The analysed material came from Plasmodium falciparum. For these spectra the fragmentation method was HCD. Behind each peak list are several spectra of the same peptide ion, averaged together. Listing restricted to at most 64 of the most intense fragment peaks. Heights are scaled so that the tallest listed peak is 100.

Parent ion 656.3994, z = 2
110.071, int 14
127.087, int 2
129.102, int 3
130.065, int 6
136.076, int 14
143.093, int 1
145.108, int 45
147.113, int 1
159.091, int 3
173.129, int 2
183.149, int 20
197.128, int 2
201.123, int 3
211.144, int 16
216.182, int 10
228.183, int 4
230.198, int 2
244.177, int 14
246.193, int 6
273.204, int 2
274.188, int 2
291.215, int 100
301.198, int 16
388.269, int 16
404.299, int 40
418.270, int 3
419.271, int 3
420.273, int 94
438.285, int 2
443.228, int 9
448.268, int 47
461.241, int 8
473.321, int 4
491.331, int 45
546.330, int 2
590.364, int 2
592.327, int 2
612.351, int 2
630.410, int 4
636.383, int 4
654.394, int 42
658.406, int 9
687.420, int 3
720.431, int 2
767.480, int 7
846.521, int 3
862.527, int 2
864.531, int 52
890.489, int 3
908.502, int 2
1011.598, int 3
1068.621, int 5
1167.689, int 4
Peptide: (+144.10)-VGFPIYSIK(+144.10) (prob. 99%)
Modifications: an iTRAQ 4-plex tag on the N-terminus and an iTRAQ 4-plex tag on K9
Calculated monoisotopic mass: 1310.7842 Da
Bond coverage: 8 of 8
Residues whose order the peaks leave open: none
Matched peaks: [(291.215, "y1"), (404.299, "y2"), (491.331, "y3"), (654.394, "y4"), (767.480, "y5"), (864.531, "y6"), (1011.598, "y7"), (1068.621, "y8"), (244.177, "b1"), (301.198, "b2"), (448.268, "b3"), (658.406, "b5"), (908.502, "b7"), (274.188, "y1-NH3"), (473.321, "y3-H2O"), (636.383, "y4-H2O"), (846.521, "y6-H2O"), (890.489, "b7-H2O"), (216.182, "a1"), (273.204, "a2"), (420.273, "a3"), (630.410, "a5"), (173.129, "internal SI-CO"), (183.149, "internal PI-CO"), (201.123, "internal SI"), (211.144, "internal PI"), (461.241, "internal PIYS"), (136.076, "imm(Y)"), (145.108, "cleaved tag")]